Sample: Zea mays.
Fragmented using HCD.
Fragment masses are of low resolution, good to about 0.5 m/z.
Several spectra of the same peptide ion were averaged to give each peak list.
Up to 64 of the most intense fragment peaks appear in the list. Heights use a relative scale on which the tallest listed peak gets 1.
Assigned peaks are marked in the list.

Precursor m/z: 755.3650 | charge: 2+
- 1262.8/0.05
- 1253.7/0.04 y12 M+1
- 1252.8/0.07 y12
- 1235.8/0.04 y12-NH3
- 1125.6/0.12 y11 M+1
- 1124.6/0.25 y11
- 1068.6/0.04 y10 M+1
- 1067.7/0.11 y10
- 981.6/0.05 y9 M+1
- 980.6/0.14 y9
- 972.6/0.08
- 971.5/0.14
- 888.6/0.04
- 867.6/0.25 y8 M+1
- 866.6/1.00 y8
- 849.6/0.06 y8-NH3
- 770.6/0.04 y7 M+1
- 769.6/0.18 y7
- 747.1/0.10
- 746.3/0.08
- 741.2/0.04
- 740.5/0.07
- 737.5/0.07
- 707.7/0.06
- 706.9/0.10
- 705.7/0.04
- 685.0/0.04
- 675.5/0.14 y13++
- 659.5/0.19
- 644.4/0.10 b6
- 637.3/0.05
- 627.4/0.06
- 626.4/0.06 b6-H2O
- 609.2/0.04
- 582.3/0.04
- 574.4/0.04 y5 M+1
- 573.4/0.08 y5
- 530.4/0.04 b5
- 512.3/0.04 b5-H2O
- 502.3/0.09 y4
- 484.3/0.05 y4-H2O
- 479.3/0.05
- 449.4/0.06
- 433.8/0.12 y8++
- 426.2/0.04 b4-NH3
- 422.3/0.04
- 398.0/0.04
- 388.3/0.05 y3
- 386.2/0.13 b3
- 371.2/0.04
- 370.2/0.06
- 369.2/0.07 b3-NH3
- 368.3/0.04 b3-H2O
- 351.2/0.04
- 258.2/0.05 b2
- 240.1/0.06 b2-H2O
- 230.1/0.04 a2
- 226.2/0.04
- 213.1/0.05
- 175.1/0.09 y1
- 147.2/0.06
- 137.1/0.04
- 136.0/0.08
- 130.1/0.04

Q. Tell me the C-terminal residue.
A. Arginine, R.

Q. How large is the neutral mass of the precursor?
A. Mass (neutral) 1508.715 Da, computed as (m/z − 1.00728) × 2.

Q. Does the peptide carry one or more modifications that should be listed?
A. Yes, record carbamidomethylation on C1.

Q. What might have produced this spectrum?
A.
1. C(cam)PQGSNPPVANNVR: 0.99